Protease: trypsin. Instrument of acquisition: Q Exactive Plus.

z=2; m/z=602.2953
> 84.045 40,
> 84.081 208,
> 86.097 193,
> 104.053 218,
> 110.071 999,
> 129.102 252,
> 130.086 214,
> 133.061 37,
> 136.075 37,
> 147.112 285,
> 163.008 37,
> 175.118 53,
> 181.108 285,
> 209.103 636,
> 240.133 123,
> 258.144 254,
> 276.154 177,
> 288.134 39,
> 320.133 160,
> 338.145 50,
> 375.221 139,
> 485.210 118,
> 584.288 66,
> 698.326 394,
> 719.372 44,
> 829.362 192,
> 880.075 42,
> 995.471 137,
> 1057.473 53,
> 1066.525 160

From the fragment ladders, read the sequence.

Precursor m/z 602.2953 at 2+ works out to 1202.576 Da neutral mass.

y series, reading in from the C-terminus, initial value water plus a proton (19.018):
y1 147.112: +128.094 = K
y2 276.154: +129.042 = E
y3 375.221: +99.067 = V
y ion 719.372: +344.151 = a gap of unknown composition
y ion 995.471: +276.099 = possibly E + F (order not shown)
y ion 1066.525: +71.054 = A
What remains between the final y ion and the whole peptide (MH+)? 137.06 = H

The b ladder begins at 1.007 (a proton) and is read from the N-terminus:
b2 209.103: +208.096 = possibly A + H (order not shown)
b3 338.145: +129.042 = E
b4 485.210: +147.065 = F
b5 584.288: +99.078 = V
b6 698.326: +114.038 = N
b7 829.362: +131.036 = M
b9 1057.473: +228.111 = possibly D + L/I, or E + V, or M + P (order not shown)
How far from the last b ion to MH+ minus water? 128.10 = K

The peptide assignment is HAEFVNMVEK, for which the calculated mass is 1202.575 Da.

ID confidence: 0.99
Fragment ions: 84.05 is imm(E-H2O) | 84.08 is imm(K-NH3) | 104.05 is imm(M) | 110.07 is imm(H) | 129.10 is y1-H2O | 130.09 is y1-NH3 | 147.11 is y1 | 181.11 is a2 | 209.10 is b2 | 258.14 is y2-H2O | 276.15 is y2 | 320.13 is b3-H2O | 338.15 is b3 | 375.22 is y3 | 485.21 is b4 | 584.29 is b5 | 698.33 is b6 | 719.37 is y6 | 829.36 is b7 | 995.47 is y8 | 1057.47 is b9 | 1066.53 is y9